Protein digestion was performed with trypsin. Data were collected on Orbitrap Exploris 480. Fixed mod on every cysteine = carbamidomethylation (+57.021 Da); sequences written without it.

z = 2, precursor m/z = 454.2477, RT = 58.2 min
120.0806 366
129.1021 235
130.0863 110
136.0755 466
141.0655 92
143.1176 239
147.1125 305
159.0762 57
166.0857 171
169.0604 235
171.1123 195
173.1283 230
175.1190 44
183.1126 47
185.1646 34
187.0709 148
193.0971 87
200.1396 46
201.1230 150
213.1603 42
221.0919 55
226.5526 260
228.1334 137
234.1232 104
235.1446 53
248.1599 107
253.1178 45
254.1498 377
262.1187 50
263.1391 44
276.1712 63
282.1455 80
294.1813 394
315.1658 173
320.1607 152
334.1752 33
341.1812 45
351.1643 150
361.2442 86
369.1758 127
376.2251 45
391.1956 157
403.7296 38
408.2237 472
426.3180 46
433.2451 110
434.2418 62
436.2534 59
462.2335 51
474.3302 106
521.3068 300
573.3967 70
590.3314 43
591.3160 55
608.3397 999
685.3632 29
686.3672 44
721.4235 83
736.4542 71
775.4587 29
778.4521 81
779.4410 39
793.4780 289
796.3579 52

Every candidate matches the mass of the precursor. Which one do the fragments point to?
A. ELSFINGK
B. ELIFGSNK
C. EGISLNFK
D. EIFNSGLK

C (EGISLNFK).

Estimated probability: 0.99
Ion assignments: immonium F 120.0806 | y1-H2O 129.1021 | y1-NH3 130.0863 | y1 147.1125 | a2 159.0762 | b2-H2O 169.0604 | internal IS-CO 173.1283 | internal IS-H2O 183.1126 | b2 187.0709 | internal LN-CO 200.1396 | internal IS 201.1230 | internal LN 228.1334 | internal NF-CO 234.1232 | internal NF 262.1187 | y2-H2O 276.1712 | b3-H2O 282.1455 | y2 294.1813 | internal SLN 315.1658 | b4-H2O 369.1758 | y3-NH3 391.1956 | y3 408.2237 | internal SLNF 462.2335 | y4 521.3068 | y5-H2O 590.3314 | y5-NH3 591.3160 | y5 608.3397 | y6 721.4235 | y7 778.4521
Probable co-eluting peptide: IGYVLLTK (2+, m/z 453.79): b2 171.1123 | y2 248.1599 | b3 334.1752 | y3 361.2442 | b4 433.2451 | y4 474.3302 | y5 573.3967 | y6 736.4542 | y7 793.4780